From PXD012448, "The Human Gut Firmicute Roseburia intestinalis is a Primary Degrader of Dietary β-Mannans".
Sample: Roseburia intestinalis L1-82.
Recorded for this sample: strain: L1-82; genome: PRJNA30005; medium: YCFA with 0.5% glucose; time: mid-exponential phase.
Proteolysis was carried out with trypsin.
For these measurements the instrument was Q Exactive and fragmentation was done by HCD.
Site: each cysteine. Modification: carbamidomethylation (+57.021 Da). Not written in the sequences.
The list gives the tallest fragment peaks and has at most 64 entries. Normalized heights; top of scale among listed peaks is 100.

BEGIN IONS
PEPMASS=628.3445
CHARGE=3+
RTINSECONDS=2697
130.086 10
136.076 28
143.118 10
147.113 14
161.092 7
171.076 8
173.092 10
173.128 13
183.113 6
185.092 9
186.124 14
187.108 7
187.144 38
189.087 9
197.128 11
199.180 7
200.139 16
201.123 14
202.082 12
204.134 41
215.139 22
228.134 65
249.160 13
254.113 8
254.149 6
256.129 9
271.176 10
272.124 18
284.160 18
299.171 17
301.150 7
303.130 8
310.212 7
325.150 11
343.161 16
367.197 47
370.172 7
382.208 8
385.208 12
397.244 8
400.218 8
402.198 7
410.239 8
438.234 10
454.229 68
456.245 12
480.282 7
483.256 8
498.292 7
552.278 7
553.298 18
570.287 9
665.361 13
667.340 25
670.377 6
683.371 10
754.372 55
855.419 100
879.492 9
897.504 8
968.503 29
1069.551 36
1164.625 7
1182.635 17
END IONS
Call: GGIATTSILTITSNVSYGK
Match probability: 99%
Modified residues: none | Formula: C82H139N21O29 | Precursor error: +3.7 ppm | Protein match: Formate acetyltransferase (pflB, C7G8N9) | Species: Roseburia intestinalis | Observed mass: 1882.012 Da
Assigned peaks: y1-NH3 130.086; imm(Y) 136.076; y1 147.113; internal TS-CO 161.092; internal TS-H2O 171.076; internal AT 173.092; internal SI-CO 173.128; internal SI-H2O 183.113; y2-H2O 186.124; y2-NH3 187.108; internal LT-CO 187.144; internal TS 189.087; internal LT-H2O 197.128; a3 200.139; internal SI 201.123; internal SN 202.082; y2 204.134; internal LT 215.139; b3 228.134; a4 271.176; b4 299.171; internal SNV 301.150; internal TSN 303.130; y3 367.197; b5-H2O 382.208; b5 400.218; internal TSNV 402.198; y4 454.229; b6-H2O 483.256; y5 553.298; b7-H2O 570.287; y6 667.340; b8-H2O 683.371; y7 754.372; y8 855.419; b10-H2O 897.504; y9 968.503; y10 1069.551; y11-H2O 1164.625; y11 1182.635